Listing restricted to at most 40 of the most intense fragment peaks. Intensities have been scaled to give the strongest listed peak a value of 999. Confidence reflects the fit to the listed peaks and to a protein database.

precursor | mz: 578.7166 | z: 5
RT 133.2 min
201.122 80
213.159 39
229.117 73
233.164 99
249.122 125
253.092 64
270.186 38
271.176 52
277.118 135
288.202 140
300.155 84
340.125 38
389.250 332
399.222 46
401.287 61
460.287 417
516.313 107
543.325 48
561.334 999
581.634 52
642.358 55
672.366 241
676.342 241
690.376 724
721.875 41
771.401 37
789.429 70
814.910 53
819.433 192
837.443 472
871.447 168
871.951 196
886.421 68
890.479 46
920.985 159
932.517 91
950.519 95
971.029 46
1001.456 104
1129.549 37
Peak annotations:
mz,ion
288.202,y2
389.250,y3
460.287,y4
561.334,y5
690.376,y6
837.443,y7
950.519,y8
642.358,b5
771.401,b6
886.421,b7
1001.456,b8
1129.549,b9
721.875,b12++
871.447,b15++
920.985,b16++
271.176,y2-NH3
543.325,y5-H2O
672.366,y6-H2O
819.433,y7-H2O
932.517,y8-H2O
201.122,int(TV)
213.159,int(VL)
229.117,int(LD)
249.122,int(FE-CO)
277.118,int(FE)
300.155,int(DLA)
399.222,int(DLAV)
871.951,b15++ M+1
Leading candidate: RIKEDEDDKTVLDLAVVLFETATLR [secure]
Mods: none; Formula: C127H213N33O43; Species: Homo sapiens; Precursor neutral mass: 2888.547 Da; Stretches of unproven order: R1-D5, T10-L12, D13-A15, L24-R25

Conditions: Taxon: Homo sapiens. Experimental condition: material: cultured cells; fraction: HILIC fraction 10. Digestion enzyme: trypsin. Fragmentation by HCD.